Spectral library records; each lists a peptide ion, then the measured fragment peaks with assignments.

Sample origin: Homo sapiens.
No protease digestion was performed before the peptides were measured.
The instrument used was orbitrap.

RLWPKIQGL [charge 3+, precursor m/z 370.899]
84.0435 36 immonium Q-17
84.0814 154 immonium K-17
86.0970 596 immonium L/I
91.0582 165
112.0877 23 immonium R-17
120.0814 27
129.1027 51
130.0657 29
132.1022 138 y1
141.1029 22
143.1183 80
157.1091 38
159.0921 168 immonium W
187.0872 49
189.1238 64 y2
195.1133 29
212.7011 34
226.1553 50
228.6405 40 b3^2
242.1983 70 a2
243.1717 30
247.6418 24
262.6467 48
263.1702 50
266.9998 85
268.9786 53
270.1933 139 b2
285.0103 858
298.1665 26
299.0620 31
309.1940 17
321.2295 17
332.6948 27
339.0406 19
339.2401 38 internal PKI
347.6992 68
355.0708 999
360.7196 18
373.0825 18
380.2381 18
383.7573 24
394.2109 21
397.7535 25 b6^2
406.2701 27
412.2717 18
428.2778 291 a3
456.2723 207 b3
507.2952 24
525.3297 22 a4
553.3255 30 b4
570.3533 245
623.3185 20
638.3884 36 y6-17
655.4181 44 y6
681.4233 60 b5
710.4467 18
738.4438 30
776.4944 285 b6-18
792.4525 28
821.4763 40
848.4884 61
849.4688 79
933.5824 41
939.4786 19
Confidence: confident, 99%

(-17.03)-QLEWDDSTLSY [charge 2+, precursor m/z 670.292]
102.0532 283
110.0716 71
120.0818 89
129.1029 106
130.0662 84
133.0869 41
136.0762 583 immonium Y
159.0921 999 immonium W
165.0549 377
173.1287 62 internal LS-28
182.0820 973 y1
184.0733 139
187.0880 69
187.1081 87
187.1449 69 internal TL-28
197.1292 436 a2
199.1811 61
201.1247 132 internal LS
215.1405 82 internal TL
223.1082 199
225.1252 179 b2
227.1765 56
249.1541 40
251.1036 113 y2-18
263.1542 90
268.0929 39
269.1138 719 y2
270.1279 39
280.1120 43
284.1625 76
285.0887 84
286.1044 95
298.1193 141 internal EW-18
299.0620 38
302.1137 98 internal WD
302.7155 41
316.1307 89 internal EW
326.1738 54 a3
342.0201 46
344.0145 39
354.1671 118 b3
359.0275 94
362.0281 82
364.1908 70 y3-18
383.1225 78
387.2459 48
400.1155 124
401.1295 183
413.1517 87
417.1420 284 internal WDD
486.1587 47
494.8831 48
512.2521 143 a4
514.2158 49
528.1715 83
540.2496 302 b4
546.1846 91 internal EWDD
569.1948 53
616.9225 81
655.2729 97 b5
721.0461 123
770.3039 65 b6
839.3271 92 b7-18
857.3477 54 b7
Confidence: confident, 99%

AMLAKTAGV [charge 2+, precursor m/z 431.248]
70.0658 303
72.0816 165 immonium V
73.0475 160
74.0605 35 immonium T
84.0449 58
84.0815 283 immonium K-17
86.0971 613 immonium L/I
91.0582 177
98.9849 51
104.0535 74 immonium M
110.0716 77
118.0867 70 y1
120.0812 137
127.0870 999
129.1027 659
132.1026 32
136.0757 125
149.0453 136
157.1339 54
167.0560 101
167.0816 92
173.0927 65
173.1287 58
175.0907 810 a2
175.1074 79 y2
185.1287 37
199.1804 33
200.1399 97
203.0853 292 b2
213.0875 83
217.1376 81
222.1238 34
226.1552 34
227.1757 38
258.0655 288
301.0761 46
301.1866 44 internal AKT
313.2235 76 internal LAK
316.1688 48 b3
329.1827 57 y4-18
330.2084 38 y7^2
337.0989 40
341.0175 83
343.0164 381
344.9761 160
347.1929 53 y4
352.2354 32
353.1359 36
359.0296 181
359.1684 147
361.0270 798
372.2263 42 internal AKTA
401.7250 32
414.2720 150 internal LAKT
415.0360 66
467.2990 47
475.2881 197 y5
485.3102 108
506.2367 65
528.3134 44 y6-18
535.2753 35
542.3290 53
546.3258 312 y6
659.4114 141 y7
Confidence: confident, 99%

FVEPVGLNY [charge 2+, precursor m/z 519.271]
72.0804 63 immonium V
73.0479 81
86.0972 275 immonium L/I
87.0451 46
87.0560 38 immonium N
89.0605 22
91.0583 63
119.0498 16
120.0813 162 immonium F
129.1029 15
132.1021 16
136.0762 175 immonium Y
143.1184 42
149.0453 332
157.1341 68
165.0551 66
167.0561 237
169.1345 43
171.1139 28
173.1277 15
182.0817 101 y1
185.1287 26
197.1290 28
212.8091 40
219.1505 135 a2
221.0855 87
223.0643 63
225.0425 31
233.0927 18
233.1658 19
237.0879 24
239.0958 69
247.1452 75 b2
249.1612 15
254.1508 71 internal PVG
261.0874 19
262.0718 42
271.1756 15
279.0990 59 y2-17
280.1662 17
281.0522 481
283.0305 16
296.1255 49 y2
299.0627 999
326.9679 33
339.2396 28
341.0191 64
344.9781 270
349.6466 19
359.0299 134
359.6582 16
365.1832 35
367.2344 22 internal PVGL
376.1884 28 b3
377.1711 19
395.1823 15
415.0385 247
473.2399 17 b4
481.2786 17 internal PVGLN
482.2638 32
629.3315 51 b6
768.3224 35
860.3890 26
947.5023 16
Confidence: confident, 99%